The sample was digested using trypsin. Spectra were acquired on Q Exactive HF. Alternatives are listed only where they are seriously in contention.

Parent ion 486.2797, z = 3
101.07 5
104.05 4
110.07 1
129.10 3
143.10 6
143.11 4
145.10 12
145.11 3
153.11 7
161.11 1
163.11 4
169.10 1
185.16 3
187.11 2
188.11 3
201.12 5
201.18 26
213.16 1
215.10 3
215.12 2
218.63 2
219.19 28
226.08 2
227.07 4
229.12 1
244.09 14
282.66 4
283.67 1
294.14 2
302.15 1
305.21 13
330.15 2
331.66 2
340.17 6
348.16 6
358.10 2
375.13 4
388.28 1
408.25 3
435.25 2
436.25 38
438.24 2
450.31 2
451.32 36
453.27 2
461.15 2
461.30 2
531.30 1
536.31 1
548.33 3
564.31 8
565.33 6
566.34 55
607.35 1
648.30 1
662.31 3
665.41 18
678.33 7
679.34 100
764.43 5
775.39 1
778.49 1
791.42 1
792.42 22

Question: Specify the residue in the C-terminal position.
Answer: Lysine, written K.

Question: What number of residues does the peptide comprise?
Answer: Number of residues: 7.

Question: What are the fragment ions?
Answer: 101.07 = imm Q; 104.05 = imm M; 185.16 = internal LV-CO; 187.11 = internal VD-CO; 201.12 = internal DL-CO; 213.16 = internal LV; 215.10 = internal VD; 229.12 = internal DL; 244.09 = internal QD; 283.67 = y2^2; 305.21 = whole tag; 408.25 = a1; 436.25 = b1; 451.32 = y1; 536.31 = a2; 548.33 = y2-H2O; 564.31 = b2; 566.34 = y2; 662.31 = b3-NH3; 665.41 = y3; 679.34 = b3; 764.43 = a4; 775.39 = b4-NH3; 778.49 = y4; 792.42 = b4

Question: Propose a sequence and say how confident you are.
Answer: [iTRAQ8plex]-MQDLVDK[iTRAQ8plex]
How sure: 0.99

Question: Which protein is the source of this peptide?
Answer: Myosin heavy chain type 1 (MYH1, K4Q111), residues 1863 to 1869; the same sequence is also encoded elsewhere (other genes: 48).

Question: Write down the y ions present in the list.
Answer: y1, y2, y3 and y4.

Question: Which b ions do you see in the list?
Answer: b1, b2, b3 and b4.